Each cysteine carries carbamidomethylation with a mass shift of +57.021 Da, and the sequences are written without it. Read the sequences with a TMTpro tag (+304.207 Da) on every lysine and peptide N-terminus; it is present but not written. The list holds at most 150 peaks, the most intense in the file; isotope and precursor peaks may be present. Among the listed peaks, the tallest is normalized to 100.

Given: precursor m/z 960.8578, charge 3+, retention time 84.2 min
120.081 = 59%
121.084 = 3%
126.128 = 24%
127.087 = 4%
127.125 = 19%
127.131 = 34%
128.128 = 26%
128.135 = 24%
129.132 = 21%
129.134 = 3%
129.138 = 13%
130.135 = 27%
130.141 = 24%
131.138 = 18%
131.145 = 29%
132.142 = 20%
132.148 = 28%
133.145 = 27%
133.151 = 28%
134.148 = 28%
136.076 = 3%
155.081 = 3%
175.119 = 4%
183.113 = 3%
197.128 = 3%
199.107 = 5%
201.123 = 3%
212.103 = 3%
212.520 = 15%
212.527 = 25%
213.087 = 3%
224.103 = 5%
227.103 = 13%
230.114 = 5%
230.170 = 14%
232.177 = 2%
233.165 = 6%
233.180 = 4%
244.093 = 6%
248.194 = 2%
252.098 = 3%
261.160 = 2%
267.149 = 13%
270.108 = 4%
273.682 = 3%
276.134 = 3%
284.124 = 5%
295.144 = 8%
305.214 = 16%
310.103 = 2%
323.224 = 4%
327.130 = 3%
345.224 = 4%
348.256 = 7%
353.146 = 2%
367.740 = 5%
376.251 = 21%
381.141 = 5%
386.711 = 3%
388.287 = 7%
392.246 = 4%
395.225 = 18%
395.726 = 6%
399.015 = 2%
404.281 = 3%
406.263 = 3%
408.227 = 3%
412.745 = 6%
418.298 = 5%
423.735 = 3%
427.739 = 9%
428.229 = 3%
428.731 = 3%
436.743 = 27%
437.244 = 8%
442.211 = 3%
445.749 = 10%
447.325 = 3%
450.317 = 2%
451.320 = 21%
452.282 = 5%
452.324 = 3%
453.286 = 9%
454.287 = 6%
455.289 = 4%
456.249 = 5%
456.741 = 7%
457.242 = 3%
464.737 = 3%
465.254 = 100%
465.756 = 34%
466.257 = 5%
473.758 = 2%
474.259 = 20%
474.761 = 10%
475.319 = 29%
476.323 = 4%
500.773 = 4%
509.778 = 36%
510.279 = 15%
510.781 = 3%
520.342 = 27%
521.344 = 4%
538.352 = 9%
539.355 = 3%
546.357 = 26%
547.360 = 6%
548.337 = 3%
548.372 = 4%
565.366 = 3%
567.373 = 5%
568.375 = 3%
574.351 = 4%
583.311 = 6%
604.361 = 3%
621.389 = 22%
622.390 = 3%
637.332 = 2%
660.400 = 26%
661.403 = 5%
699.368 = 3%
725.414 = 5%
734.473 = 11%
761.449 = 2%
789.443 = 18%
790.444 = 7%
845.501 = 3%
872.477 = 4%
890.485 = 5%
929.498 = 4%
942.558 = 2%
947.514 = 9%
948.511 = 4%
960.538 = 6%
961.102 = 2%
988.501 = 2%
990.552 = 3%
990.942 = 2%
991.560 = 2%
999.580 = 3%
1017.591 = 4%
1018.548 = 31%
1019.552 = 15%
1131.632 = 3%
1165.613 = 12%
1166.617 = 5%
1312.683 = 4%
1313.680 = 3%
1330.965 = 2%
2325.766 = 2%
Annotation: 120.081 F immonium; 121.084 F immonium M+1; 126.128 tag reporter; 127.125 tag reporter; 127.131 tag reporter; 128.128 tag reporter; 128.135 tag reporter; 129.132 tag reporter; 129.134 tag reporter; 129.138 tag reporter; 130.135 tag reporter; 130.141 tag reporter; 131.138 tag reporter; 131.145 tag reporter; 132.142 tag reporter; 132.148 tag reporter; 133.145 tag reporter; 133.151 tag reporter; 134.148 tag reporter; 212.103 int(TGA-18); 230.114 int(TGA); 276.134 int(GAF); 284.124 int(GPE); 305.214 tag ion; 348.256 a1; 376.251 b1; 408.227 int(FFL); 442.211 int(FFF); 447.325 a2; 451.320 y1; 452.324 y1 M+1; 475.319 b2; 476.323 b2 M+1; 520.342 y2-18; 521.344 y2-18 M+1; 538.352 y2; 539.355 y2 M+1; 546.357 b3; 547.360 b3 M+1; 621.389 y3-64; 622.390 y3-64 M+1; 660.400 b4; 661.403 b4 M+1; 734.473 y4-64; 761.449 a5; 789.443 b5; 790.444 b5 M+1; 872.477 b6-18; 890.485 b6; 929.498 b7-18; 947.514 b7; 948.511 b7 M+1; 990.552 a8; 991.560 a8 M+1; 1017.591 y7-64; 1018.548 b8; 1019.552 b8 M+1; 1131.632 y8-64; 1165.613 b9; 1166.617 b9 M+1; 1312.683 b10; 1313.680 b10 M+1
Call: AVANETGAFFFLINGPEIM(+15.99)SK (prob. 0.99)
Elemental formula: C120[13C]14H208N26[15N]4O37S
Theoretical neutral mass: 2879.5388 Da
Precursor error: +4.4 ppm
Matched intensity: 57%
Bond coverage: 12 of 20
Taxon: Rattus norvegicus
Residues the ladder does not order: F11-M19

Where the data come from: Sample species: Rattus norvegicus. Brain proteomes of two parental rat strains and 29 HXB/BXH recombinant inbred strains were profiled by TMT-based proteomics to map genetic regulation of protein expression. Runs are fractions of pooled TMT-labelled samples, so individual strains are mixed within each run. Experimental condition: material: whole brain. The proteins underwent trypsin digestion. The spectra come from Orbitrap Fusion, and fragmentation was by HCD.